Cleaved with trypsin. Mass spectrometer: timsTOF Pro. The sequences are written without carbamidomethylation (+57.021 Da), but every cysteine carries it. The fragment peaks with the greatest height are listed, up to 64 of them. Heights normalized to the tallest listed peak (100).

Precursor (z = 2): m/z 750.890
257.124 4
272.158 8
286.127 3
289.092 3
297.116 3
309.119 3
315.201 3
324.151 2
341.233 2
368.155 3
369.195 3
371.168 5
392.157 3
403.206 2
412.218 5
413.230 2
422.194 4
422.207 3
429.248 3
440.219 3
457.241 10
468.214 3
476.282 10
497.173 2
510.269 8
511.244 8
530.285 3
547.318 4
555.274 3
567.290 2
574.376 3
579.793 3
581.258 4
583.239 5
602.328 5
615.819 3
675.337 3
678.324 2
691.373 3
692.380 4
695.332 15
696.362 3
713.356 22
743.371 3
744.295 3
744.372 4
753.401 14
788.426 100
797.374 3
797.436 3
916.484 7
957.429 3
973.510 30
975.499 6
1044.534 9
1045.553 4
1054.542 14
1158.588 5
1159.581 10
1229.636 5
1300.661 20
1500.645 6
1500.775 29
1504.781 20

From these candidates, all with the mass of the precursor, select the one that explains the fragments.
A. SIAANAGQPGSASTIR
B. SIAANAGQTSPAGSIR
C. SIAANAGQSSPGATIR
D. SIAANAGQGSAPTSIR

It's A: SIAANAGQPGSASTIR. b and y ions with a match: 14 for A, 11 for B, 11 for C and 12 for D.

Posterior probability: 99%
What each peak is: 257.12: internal-AAN, 272.16: b3, 371.17: internal-NAGQ, 429.25: a5, 440.22: b5-NH3, 457.24: b5, 476.28: y4, 510.27: b6-H2O, 511.24: b6-NH3, 530.29: y5-NH3, 547.32: y5, 567.29: b7-H2O, 579.79: y12 2+, 691.37: y7, 713.36: b8, 788.43: y8, 916.48: y9, 973.51: y10, 1044.53: y11, 1158.59: y12, 1229.64: y13, 1300.66: y14, 1500.78: prec